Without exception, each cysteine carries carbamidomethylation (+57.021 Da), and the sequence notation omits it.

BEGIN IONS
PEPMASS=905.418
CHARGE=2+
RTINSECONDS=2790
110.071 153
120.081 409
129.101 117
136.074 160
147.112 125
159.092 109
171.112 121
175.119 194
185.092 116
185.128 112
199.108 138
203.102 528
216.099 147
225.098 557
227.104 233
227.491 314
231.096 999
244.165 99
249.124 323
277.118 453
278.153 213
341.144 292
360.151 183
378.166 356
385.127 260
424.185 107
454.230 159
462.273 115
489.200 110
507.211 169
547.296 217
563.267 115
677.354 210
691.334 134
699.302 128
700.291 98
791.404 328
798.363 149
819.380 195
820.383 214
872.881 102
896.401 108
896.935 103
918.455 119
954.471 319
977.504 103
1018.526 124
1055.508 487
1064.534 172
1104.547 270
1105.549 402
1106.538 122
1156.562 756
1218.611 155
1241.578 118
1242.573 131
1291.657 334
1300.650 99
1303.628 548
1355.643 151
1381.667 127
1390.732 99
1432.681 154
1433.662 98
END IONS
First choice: TEFEFTTYNSQALMK 0.99
Mods: none
Source protein: Collagen alpha-5(VI) chain (COL6A5, A0A3Q1LXW3)
Position in protein: 2024-2038
Species: Bos taurus
Neutral mass: 1808.821 Da
Assigned peaks: 147.112 -> y1+, 278.153 -> y2+, 462.273 -> y4+, 677.354 -> y6+, 791.404 -> y7+, 954.471 -> y8+, 1055.508 -> y9+, 1156.562 -> y10+, 1303.628 -> y11+, 1432.681 -> y12+, 231.096 -> b2+, 378.166 -> b3+, 507.211 -> b4+, 129.101 -> y1-H2O+, 360.151 -> b3-H2O+, 489.200 -> b4-H2O+, 203.102 -> a2+, 185.128 -> internal-AL, 216.099 -> internal-SQ, 249.124 -> internal-FT, 277.118 -> internal-EF, 424.185 -> internal-FEF, 120.081 -> imm F, 136.074 -> imm Y

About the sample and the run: Source organism: Bos taurus. Experimental condition: strain: Holstein; material: rumen epithelium. Digestion of the proteins employed trypsin. How were the spectra acquired? On Q Exactive HF, using HCD.